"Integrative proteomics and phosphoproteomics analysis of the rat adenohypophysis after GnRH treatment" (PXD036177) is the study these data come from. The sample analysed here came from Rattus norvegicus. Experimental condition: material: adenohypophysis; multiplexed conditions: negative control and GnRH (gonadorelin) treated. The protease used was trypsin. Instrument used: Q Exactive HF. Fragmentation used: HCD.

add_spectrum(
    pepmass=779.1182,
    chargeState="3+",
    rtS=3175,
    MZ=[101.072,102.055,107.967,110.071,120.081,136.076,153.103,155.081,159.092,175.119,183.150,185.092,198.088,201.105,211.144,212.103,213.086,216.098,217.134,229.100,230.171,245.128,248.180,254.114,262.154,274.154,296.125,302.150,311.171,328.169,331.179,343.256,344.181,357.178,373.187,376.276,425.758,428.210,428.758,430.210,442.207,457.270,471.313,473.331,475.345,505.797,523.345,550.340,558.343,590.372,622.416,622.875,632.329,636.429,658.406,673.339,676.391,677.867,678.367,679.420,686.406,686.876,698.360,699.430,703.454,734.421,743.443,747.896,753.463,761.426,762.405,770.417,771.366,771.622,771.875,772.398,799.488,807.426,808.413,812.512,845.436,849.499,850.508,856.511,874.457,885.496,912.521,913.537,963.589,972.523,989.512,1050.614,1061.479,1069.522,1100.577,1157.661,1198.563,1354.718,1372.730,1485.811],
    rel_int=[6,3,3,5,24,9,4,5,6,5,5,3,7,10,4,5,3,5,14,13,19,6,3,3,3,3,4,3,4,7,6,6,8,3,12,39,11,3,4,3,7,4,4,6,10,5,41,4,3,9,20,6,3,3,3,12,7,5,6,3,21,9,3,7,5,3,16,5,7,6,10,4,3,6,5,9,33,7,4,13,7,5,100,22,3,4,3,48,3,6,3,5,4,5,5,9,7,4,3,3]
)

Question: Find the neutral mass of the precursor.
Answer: Multiplying (m/z − 1.00728) by 3 gives a neutral mass of 2334.333 Da.

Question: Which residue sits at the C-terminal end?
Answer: Lysine (K).

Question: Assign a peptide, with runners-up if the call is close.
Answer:
- [TMT6plex]-IQSQIGGPFQSLPMVFK[TMT6plex]	99%

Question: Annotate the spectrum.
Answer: {"850.508": "y5", "913.537": "b7", "523.345": "y2", "376.276": "y1", "799.488": "b5", "120.081": "imm. F", "856.511": "b6", "686.406": "b4", "622.416": "y3", "230.171": "whole tag", "217.134": "int PF-28", "229.100": "int PM", "373.187": "int PFQ", "425.758": "y5^2+", "201.105": "int PM-28", "1157.661": "b9", "753.463": "y4", "198.088": "int QS-18", "328.169": "int PMV", "101.072": "imm. Q", "343.256": "b1", "245.128": "int PF", "216.098": "int QS", "212.103": "int GGP", "155.081": "int GP", "183.150": "int LP-28", "1050.614": "y7", "471.313": "b2", "1354.718": "b11-18", "211.144": "int LP", "1372.730": "b11", "658.406": "a4", "558.343": "b3", "1485.811": "b12", "430.210": "int GPFQ", "302.150": "int GPF", "963.589": "y6"}
Probably co-isolated: [TMT6plex]-ADIFMFDEPSSYLDVK[TMT6plex] (3+, m/z 779.07): y2 475.345, y3 590.372, b4 676.391, y4 703.454, b5 807.426, b7 1069.522, b8 1198.563